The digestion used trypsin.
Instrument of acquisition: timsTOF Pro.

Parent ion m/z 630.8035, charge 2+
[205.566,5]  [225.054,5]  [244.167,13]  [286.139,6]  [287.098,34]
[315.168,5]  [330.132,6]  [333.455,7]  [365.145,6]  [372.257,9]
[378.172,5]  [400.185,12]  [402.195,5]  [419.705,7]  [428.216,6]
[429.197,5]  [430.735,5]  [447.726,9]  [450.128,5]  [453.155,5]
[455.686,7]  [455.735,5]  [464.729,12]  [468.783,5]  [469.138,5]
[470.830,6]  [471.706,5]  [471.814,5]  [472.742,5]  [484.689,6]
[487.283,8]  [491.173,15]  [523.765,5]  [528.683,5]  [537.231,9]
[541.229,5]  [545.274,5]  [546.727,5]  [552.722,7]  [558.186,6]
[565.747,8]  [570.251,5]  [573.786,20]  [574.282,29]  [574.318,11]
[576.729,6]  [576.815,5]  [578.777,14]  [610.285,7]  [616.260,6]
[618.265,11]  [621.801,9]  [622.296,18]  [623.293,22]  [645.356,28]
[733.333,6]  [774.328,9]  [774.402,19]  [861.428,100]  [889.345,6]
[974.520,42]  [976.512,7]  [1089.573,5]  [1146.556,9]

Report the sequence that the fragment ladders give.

The uncharged mass of the precursor at m/z 630.8035 (2+) is 1259.592 Da.

From the C-terminus, the y series, with water plus one proton (19.018) as its origin:
y2 244.167: +225.149 = maybe K + P; order not shown
y3 372.257: +128.090 = K
y4 487.283: +115.026 = D
y5 574.318: +87.035 = S
y6 645.356: +71.038 = A
y7 774.402: +129.046 = E
y8 861.428: +87.026 = S
y9 974.520: +113.092 = L/I
y11 1146.556: +172.036 = maybe D + G; order not shown
Subtract the last y ion from the whole peptide (MH+): 114.04 = N

b-ion ladder, read starting at the N-terminus, from a single proton (1.007):
b? 287.098: +286.091 = residues not identified by this step
b? 400.185: +113.087 = L/I
b? 616.260: +216.075 = maybe C + L/I, or D + T, or E + S; order not shown
b? 774.328: +158.068 = maybe A + S, or G + T; order not shown
b? 889.345: +115.017 = D
From: last b ion; to: whole peptide (MH+ - H2O); difference: 353.24 = residues not identified by this step

Together the steps give N[172.036]LSEASDK[225.149], with each open stretch written as its mass. Each L may be isoleucine.

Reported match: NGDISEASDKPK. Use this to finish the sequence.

172.036 = GD (calculated 172.048)
225.149 = PK (calculated 225.148)
Calculated mass 1259.599 Da; observed 1259.592 Da.

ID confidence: 0.99
Peak assignments:
  244.167 y2
  286.139 int(GDI)
  287.098 b3
  372.257 y3
  400.185 b4
  402.195 int(ASDK)
  428.216 int(SDKP)
  487.283 y4
  545.274 y10++
  573.786 y11++
  574.318 y5
  616.260 b6
  621.801 prec-H2O++
  622.296 prec-NH3++
  645.356 y6
  774.328 b8
  774.402 y7
  861.428 y8
  889.345 b9
  974.520 y9
  1146.556 y11